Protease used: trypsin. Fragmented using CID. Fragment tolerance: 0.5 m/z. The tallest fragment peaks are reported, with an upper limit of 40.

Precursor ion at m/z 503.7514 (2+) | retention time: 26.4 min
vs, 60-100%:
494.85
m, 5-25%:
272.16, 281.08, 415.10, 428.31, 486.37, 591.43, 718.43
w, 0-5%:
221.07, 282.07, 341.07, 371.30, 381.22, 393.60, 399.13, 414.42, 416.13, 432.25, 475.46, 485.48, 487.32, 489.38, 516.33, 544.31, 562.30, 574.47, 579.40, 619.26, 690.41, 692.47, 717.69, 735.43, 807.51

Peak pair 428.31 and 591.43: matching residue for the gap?
The gap comes to 163.12. The residue that fits is tyrosine (Y), residue mass 163.06.

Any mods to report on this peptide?
No modification to report.

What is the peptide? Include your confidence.
QADTYGVPR (prob. 99%)

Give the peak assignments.
272.16  y2
428.31  y4
591.43  y5
807.51  y7
399.13  b4-NH3
562.30  b5-NH3
619.26  b6-NH3
718.43  b7-NH3
494.85  prec-H2O^2

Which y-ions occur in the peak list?
y2, y4, y5 and y7.

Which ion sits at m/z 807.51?
m/z 807.51 is labelled y7, which refers to the last 7 residues (DTYGVPR), charge 1+.

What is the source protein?
Elongation factor G (fusA, A0A1M5ZRX4, Butyrivibrio fibrisolvens), residues 135 to 143.